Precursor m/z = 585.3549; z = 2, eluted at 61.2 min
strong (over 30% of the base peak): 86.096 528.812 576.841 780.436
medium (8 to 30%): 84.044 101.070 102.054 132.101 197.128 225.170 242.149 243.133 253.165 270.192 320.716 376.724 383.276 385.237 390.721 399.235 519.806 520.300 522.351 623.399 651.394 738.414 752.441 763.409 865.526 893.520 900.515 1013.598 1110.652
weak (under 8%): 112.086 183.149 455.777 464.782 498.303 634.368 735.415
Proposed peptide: RLLREELQL
Assignment confidence: 99%
Theoretical neutral mass: 1168.6928 Da
Precursor error: +2.1 ppm
Matched intensity: 56%
Cleavages seen: 6 of 8
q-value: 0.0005
Ion assignments: 84.04 [imm. E-H2O], 86.10 [imm. L/I], 101.07 [imm. Q], 102.05 [imm. E], 112.09 [imm. R-NH3], 132.10 [y(1)], 242.15 [y(2)-H2O], 243.13 [y(2)-NH3], 253.17 [b(2)-NH3], 270.19 [b(2)], 383.28 [b(3)], 390.72 [b(6)-NH3++], 399.24 [b(6)++], 455.78 [b(7)++], 498.30 [y(8)-H2O++], 519.81 [b(8)++], 522.35 [b(4)-NH3], 576.84 [p-NH3++], 651.39 [b(5)-NH3], 780.44 [b(6)-NH3], 893.52 [b(7)-NH3], 900.52 [y(7)], 1013.60 [y(8)]

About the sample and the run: Sample organism: Homo sapiens. Sample conditions: run type: fraction series; strain: SK-N-MC expressing HLA-A*02:01; material: cells; health: Ewing sarcoma; treatment: interferon gamma; dose: 100 IU/mL; time: 24 h; extract: HLA class I peptides (bb7.2 immunoprecipitation); fraction: 3. Take into account that no protease digestion was applied to these peptides. Recorded with HCD fragmentation (instrument: Orbitrap Fusion).